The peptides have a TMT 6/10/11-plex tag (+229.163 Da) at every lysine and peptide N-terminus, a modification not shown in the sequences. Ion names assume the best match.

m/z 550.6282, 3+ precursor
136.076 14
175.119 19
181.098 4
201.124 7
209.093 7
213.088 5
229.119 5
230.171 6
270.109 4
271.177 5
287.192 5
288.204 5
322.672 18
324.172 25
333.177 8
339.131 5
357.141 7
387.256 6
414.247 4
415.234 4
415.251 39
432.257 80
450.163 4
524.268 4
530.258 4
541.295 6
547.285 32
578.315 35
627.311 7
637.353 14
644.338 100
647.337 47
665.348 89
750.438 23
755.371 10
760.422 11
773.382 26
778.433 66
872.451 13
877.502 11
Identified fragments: 136.076 -> immonium Y | 175.119 -> y1 | 201.124 -> internal-SL | 213.088 -> internal-PD | 229.119 -> internal-VE | 230.171 -> tag ion | 270.109 -> internal-PDG | 271.177 -> y2-NH3 | 287.192 -> b1 | 288.204 -> y2 | 322.672 -> y6 2+ | 357.141 -> internal-PDGS | 387.256 -> a2 | 414.247 -> y4-H2O | 415.234 -> y4-NH3 | 415.251 -> b2 | 432.257 -> y4 | 530.258 -> y5-NH3 | 547.285 -> y5 | 578.315 -> b3 | 627.311 -> y6-NH3 | 637.353 -> a4 | 644.338 -> y6 | 647.337 -> b4-H2O | 665.348 -> b4 | 750.438 -> a5 | 755.371 -> y7-H2O | 760.422 -> b5-H2O | 773.382 -> y7 | 778.433 -> b5 | 872.451 -> y8 | 877.502 -> b6
Rank 1: GQYSLVEPDGSIR [99%]
PTMs: only the fixed ones; Theoretical neutral mass: 1648.8623 Da; Error: +0.3 ppm; Bonds covered: 11 of 12

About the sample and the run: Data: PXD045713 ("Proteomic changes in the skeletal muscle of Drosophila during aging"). Taxon: Drosophila melanogaster. Recorded for this sample: run type: fraction series; strain: w1118; material: thorax (skeletal muscle), male; mixed conditions: age 1 week and 8 weeks; fraction: 11. The digesting enzyme was trypsin. Peptides were fragmented with HCD and the spectra were recorded on Orbitrap Fusion.